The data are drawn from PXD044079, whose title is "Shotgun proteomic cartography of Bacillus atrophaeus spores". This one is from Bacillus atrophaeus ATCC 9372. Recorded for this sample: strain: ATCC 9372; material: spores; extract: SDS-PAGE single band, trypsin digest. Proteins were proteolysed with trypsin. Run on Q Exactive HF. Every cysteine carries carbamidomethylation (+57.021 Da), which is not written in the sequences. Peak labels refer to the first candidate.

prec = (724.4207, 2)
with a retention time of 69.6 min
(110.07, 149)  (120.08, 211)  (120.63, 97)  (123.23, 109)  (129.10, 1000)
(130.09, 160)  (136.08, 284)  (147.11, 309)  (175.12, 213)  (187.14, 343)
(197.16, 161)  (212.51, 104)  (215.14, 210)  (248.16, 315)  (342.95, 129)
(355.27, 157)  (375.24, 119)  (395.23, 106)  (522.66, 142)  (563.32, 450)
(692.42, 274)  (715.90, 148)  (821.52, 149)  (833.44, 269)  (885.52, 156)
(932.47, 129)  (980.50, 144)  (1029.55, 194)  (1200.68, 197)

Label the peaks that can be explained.
120.08  imm(F)
129.10  y1-H2O
130.09  y1-NH3
147.11  y1
248.16  y2
355.27  b3
395.23  y3
563.32  y5
692.42  precursor-CH4SO++
715.90  precursor-NH3++
885.52  b9
980.50  y10
1200.68  b12

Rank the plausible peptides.
KLILM[Oxidation]GAAAPAFTK, probability 99%

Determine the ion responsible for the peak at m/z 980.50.
m/z 980.50 corresponds to y10, i.e. the last 10 residues (MGAAAPAFTK), charge 1+.

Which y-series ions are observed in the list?
y1, y2, y3, y5 and y10.